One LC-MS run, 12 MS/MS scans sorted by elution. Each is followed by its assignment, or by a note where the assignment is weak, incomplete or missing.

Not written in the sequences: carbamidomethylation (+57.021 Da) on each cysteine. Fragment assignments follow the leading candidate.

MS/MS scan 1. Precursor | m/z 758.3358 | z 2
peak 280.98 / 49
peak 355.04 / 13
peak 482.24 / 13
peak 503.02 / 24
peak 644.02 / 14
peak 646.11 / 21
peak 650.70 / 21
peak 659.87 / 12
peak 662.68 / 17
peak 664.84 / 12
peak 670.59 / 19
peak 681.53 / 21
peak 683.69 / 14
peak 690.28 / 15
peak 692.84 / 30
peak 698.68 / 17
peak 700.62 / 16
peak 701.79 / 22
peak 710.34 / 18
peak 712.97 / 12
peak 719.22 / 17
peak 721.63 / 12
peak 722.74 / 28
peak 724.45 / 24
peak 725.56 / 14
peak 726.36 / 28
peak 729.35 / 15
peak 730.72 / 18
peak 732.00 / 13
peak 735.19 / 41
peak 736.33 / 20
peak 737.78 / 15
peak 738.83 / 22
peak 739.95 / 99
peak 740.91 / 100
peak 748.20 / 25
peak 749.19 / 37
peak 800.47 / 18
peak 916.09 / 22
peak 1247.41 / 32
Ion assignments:
parent-H2O++	749.19
y(11)	1247.41
y(12)++	692.84
y(6)	646.11
Suggested sequence: MHECAQLGGELDR
Certainty: probable
Bond coverage: 3 of 12

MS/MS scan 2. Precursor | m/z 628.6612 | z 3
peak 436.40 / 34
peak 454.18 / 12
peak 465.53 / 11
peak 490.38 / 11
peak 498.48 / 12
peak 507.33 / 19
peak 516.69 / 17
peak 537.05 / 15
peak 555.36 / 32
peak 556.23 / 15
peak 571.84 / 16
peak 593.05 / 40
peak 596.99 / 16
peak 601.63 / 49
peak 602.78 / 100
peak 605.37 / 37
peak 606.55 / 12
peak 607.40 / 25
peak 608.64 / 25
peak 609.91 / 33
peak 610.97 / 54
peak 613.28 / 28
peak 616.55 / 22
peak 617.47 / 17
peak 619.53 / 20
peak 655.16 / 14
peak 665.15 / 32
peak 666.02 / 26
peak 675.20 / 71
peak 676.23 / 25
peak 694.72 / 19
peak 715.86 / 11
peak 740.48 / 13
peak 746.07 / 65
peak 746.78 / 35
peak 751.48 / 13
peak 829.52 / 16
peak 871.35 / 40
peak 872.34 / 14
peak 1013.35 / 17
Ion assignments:
y(6)	675.20
y(8)	871.35
b(11)++	605.37
y(8)++	436.40
b(5)	555.36
y(12)++	665.15
y(6) isotope	676.23
y(11)++	616.55
b(9)++ or y(9)-H2O++	507.33
b(9)	1013.35
y(9)++	516.69
y(15)++	829.52
b(5) isotope	556.23
y(8) isotope	872.34
b(14)-H2O++	751.48
b(4)	454.18
y(13)++	715.86
Suggested sequence: IINITPSNCPVPVNMSK
Certainty: probable
Bond coverage: 7 of 16

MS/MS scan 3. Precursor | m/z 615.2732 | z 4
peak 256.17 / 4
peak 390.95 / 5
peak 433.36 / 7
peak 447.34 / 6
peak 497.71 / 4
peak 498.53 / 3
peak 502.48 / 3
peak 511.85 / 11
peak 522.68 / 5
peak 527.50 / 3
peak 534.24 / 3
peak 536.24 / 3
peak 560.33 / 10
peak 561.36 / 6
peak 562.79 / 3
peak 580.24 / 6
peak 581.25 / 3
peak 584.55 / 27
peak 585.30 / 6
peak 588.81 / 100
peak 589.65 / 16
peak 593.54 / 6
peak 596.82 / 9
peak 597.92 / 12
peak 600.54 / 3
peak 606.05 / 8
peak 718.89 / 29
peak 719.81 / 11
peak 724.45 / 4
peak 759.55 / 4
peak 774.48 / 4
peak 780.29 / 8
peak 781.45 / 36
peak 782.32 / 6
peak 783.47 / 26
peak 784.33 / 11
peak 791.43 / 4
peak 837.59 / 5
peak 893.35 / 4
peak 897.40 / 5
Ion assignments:
y(12)++	718.89
y(13)++	783.47
b(9)++	511.85
y(9)++ or y(14)+++	560.33
b(7)	780.29
y(15)++	897.40
b(8)	893.35
a(3)	256.17
b(5)	534.24
Suggested sequence: SPVHIMDIEGEMFCKGDDYSK
Certainty: probable
Bond coverage: 5 of 20

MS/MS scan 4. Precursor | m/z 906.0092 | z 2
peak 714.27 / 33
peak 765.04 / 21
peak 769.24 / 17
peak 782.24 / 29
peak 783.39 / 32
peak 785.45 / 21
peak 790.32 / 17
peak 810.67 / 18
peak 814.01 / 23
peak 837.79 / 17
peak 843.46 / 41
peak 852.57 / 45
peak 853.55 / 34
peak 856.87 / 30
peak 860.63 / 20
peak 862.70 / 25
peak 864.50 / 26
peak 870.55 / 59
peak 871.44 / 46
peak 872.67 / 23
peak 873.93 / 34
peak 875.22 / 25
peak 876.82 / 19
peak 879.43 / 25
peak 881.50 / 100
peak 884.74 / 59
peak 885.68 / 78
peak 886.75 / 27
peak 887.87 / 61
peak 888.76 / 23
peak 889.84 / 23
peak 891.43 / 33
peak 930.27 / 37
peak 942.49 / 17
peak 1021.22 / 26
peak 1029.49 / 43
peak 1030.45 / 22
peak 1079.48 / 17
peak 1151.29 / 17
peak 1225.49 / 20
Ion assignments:
b(8)	881.50
y(9)	1029.49
y(7)	843.46
y(8)	930.27
y(6)	714.27
b(7)	782.24
b(8)-NH3	864.50
y(9) isotope	1030.45
b(10)-H2O	1079.48
Suggested sequence: LVQITQVVSEPELVEK
Certainty: probable
Bond coverage: 4 of 15

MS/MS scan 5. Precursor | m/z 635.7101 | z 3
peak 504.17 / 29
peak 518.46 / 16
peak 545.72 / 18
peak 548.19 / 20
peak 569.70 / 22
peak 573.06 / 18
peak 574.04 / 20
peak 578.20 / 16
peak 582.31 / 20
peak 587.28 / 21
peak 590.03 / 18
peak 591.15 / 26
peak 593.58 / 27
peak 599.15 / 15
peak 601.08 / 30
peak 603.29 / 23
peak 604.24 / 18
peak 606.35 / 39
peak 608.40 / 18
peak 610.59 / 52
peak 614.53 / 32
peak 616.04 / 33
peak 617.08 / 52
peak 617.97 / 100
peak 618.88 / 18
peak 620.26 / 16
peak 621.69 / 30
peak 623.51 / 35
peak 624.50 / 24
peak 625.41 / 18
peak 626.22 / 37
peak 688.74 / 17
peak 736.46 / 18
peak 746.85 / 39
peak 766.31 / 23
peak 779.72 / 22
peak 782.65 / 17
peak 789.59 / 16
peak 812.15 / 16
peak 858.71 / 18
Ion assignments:
b(9)	766.31
b(7) or b(13)++	582.31
b(12)++	518.46
Suggested sequence: AVAVAGLSPVIGQGPAGLVTK
Certainty: possible

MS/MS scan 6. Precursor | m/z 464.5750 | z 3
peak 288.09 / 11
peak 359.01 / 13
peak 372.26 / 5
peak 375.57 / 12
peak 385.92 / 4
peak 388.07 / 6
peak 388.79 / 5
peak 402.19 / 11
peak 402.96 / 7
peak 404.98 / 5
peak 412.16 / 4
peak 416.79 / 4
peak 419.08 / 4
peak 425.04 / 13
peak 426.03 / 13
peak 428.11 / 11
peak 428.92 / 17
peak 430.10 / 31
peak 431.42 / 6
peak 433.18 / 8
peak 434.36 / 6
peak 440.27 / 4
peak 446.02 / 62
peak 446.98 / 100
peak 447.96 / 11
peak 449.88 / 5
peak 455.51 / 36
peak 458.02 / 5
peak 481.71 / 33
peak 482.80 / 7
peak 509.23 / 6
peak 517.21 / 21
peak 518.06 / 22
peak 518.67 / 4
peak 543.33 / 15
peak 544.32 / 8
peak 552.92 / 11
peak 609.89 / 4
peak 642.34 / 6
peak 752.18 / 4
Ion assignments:
b(10)++	481.71
y(4)	430.10
b(11)++	517.21
y(5)	543.33
y(3)	359.01
b(9)++	425.04
b(8)++	375.57
y(2)	288.09
b(12)++	552.92
y(6)	642.34
y(4)-H2O	412.16
Suggested sequence: GCM(ox)SGAAVVLAALR
Certainty: probable
Bond coverage: 5 of 13

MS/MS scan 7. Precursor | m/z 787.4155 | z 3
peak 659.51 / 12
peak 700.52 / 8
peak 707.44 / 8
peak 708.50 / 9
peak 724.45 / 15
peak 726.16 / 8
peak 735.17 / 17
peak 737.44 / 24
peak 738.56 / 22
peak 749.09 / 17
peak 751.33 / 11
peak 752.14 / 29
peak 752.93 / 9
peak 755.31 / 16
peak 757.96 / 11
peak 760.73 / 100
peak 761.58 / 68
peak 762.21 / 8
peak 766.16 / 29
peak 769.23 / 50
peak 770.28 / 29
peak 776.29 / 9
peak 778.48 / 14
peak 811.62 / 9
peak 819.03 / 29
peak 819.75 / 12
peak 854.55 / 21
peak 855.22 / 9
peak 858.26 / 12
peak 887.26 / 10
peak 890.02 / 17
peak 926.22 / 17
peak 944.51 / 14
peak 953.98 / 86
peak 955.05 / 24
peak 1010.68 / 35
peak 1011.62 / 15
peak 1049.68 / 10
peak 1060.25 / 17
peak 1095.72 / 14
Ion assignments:
y(19)++	953.98
y(20)++	1010.68
y(15)++	819.03
y(14)++ or y(7)-H2O	737.44
y(21)++	1060.25
y(17)++	890.02
y(7)	755.31
b(9)	724.45
b(11)	944.51
y(22)++	1095.72
y(12)++	659.51
Suggested sequence: VAAVLGAAAYGVSQSLFTVEGGHR
Certainty: probable
Bond coverage: 9 of 23

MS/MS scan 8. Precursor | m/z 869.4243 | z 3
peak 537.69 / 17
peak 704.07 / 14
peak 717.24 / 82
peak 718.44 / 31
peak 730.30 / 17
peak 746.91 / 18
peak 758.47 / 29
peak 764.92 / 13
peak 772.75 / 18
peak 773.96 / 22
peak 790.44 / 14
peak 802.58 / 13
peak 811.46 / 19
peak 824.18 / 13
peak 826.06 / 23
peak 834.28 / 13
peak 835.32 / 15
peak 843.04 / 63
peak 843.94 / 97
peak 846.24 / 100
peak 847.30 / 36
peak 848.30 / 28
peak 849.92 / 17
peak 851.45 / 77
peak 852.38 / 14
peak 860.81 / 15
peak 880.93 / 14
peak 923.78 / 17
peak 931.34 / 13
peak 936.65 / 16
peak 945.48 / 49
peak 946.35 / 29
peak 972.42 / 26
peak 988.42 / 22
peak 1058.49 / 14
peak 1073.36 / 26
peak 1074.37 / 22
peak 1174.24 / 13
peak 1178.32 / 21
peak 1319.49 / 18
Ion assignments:
y(7)	846.24
y(6)	717.24
y(8) or b(16)++	945.48
y(7) isotope	847.30
y(6) isotope	718.44
b(13)-H2O++	758.47
y(9)	1073.36
b(8)	988.42
y(9) isotope	1074.37
b(11)	1319.49
b(15)++	880.93
y(16)++	931.34
Suggested sequence: NQINEFELDTDLTQVEPWSISK
Certainty: probable
Bond coverage: 6 of 21

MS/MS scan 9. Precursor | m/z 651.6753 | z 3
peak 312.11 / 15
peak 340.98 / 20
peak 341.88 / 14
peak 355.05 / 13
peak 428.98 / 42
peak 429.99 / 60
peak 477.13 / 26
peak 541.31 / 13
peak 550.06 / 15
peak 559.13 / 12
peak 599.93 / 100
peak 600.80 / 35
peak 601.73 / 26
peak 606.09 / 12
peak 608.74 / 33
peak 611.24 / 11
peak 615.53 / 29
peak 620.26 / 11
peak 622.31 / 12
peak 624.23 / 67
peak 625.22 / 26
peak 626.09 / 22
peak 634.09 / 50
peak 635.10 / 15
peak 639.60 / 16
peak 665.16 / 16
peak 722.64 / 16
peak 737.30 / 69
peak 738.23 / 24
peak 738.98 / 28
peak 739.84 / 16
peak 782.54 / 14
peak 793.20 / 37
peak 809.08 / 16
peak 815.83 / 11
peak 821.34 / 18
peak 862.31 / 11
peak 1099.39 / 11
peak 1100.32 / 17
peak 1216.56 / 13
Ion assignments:
b(11)-H2O++	599.93
y(7)	737.30
y(6)	624.23
b(11)++	608.74
b(13)++	738.98
y(5)	477.13
y(6) isotope	625.22
y(7) isotope	738.23
y(15)++	821.34
b(12)++	665.16
b(15)-H2O++	809.08
b(3)	312.11
b(14)++	782.54
b(11)	1216.56
b(10)++	559.13
b(10)-H2O	1099.39
Suggested sequence: IVVPNFICSSVLFSADGK
Certainty: possible

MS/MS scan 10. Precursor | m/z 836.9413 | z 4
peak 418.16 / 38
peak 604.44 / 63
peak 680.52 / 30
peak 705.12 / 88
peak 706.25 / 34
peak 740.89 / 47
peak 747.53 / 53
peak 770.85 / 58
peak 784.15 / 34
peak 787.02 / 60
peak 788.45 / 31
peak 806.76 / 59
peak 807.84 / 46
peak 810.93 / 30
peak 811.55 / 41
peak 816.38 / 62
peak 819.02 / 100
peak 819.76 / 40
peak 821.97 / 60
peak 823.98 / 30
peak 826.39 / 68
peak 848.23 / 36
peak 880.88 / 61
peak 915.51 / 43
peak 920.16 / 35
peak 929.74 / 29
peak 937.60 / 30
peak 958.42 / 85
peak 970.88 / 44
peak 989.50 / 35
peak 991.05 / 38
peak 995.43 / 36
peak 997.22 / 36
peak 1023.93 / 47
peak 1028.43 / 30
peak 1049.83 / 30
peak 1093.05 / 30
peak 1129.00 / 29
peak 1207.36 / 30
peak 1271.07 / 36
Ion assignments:
y(7)	705.12
y(6)	604.44
y(4)	418.16
b(24)++	1271.07
y(11)	989.50
y(7) isotope	706.25
b(22)++	1207.36
b(20)++	1129.00
Suggested sequence: GSVIVLEPSPDHYYQPLFTLVGAGVTSVAATR
Certainty: probable
Bond coverage: 7 of 31

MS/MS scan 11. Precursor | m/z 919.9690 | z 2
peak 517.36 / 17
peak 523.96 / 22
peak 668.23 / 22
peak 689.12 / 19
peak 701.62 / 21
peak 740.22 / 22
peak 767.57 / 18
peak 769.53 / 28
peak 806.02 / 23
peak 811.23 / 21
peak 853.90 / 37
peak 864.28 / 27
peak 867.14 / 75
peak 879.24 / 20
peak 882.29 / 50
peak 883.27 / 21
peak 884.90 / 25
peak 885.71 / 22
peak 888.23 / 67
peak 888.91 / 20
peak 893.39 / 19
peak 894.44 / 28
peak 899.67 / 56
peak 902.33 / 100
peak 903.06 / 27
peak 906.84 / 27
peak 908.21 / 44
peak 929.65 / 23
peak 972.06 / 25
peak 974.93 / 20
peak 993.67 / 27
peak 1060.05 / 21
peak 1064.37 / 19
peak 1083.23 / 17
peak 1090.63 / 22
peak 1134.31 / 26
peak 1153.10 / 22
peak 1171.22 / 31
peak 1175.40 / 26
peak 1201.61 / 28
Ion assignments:
y(8)	882.29
b(11)	1175.40
b(6)-H2O	668.23
y(8) isotope	883.27
y(5)	517.36
Suggested sequence: TVDWALAEAM(ox)AFGSLLK
Certainty: probable
Bond coverage: 3 of 16

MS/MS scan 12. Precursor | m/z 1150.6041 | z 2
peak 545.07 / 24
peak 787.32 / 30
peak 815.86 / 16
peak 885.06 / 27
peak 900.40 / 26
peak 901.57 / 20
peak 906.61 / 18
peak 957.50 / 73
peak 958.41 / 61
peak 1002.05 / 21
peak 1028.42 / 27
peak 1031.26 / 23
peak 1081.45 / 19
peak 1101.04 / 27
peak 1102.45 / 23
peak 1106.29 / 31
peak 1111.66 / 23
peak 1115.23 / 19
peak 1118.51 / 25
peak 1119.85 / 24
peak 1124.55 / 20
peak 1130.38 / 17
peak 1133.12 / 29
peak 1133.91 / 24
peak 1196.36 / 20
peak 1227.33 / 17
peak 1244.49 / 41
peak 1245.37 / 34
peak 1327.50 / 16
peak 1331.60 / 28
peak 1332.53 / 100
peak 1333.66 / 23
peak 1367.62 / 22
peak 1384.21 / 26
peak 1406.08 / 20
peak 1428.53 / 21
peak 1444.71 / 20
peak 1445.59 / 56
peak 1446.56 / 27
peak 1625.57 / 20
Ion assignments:
y(9)	957.50
y(12)	1244.49
y(12) isotope	1245.37
y(7)	787.32
y(13)	1331.60
y(10)	1028.42
y(8)	900.40
y(14)	1444.71
Suggested sequence: LSSLVQDIISDTAGLQDAINAR
Certainty: probable
Bond coverage: 7 of 21

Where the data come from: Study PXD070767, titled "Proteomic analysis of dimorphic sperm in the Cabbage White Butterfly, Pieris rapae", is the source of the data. Organism of origin: Pieris rapae rapae. The proteins underwent trypsin digestion. How were the spectra acquired? On Orbitrap Fusion Lumos, using CID. Low-resolution MS/MS; allow 0.5 m/z on fragment masses.